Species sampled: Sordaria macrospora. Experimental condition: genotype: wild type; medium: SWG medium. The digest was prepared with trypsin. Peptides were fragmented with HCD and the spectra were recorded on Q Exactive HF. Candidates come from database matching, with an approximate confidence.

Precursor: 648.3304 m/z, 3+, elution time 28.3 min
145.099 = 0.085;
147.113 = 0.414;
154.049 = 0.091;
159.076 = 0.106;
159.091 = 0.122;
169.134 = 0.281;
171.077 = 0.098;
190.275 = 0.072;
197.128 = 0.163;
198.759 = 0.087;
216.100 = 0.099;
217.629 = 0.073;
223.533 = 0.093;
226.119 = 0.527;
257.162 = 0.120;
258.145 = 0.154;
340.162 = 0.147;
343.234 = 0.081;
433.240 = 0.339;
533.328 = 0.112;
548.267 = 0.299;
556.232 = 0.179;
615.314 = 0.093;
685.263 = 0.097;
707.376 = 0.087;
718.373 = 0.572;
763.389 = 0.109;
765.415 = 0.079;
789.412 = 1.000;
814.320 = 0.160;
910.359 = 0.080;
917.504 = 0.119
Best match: VPQNTDEELKAAVDSAQK (probable, 90%)
Mods: none
Formula: C81H135N23O32
Monoisotopic mass: 1941.9643 Da
Mass error: +2.6 ppm
Intensity explained: 74%
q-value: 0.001
Protein's organism: Sordaria macrospora
Neutral mass: 1941.969 Da
Explained peaks: 147.113 y(1), 159.076 int(SA), 169.134 a(2), 197.128 b(2), 216.100 int(NT), 226.119 int(PQ), 257.162 y(2)-H2O, 258.145 y(2)-NH3, 340.162 int(PQN), 433.240 y(4), 548.267 y(5), 556.232 int(PQNTD), 718.373 y(7), 789.412 y(8), 917.504 y(9)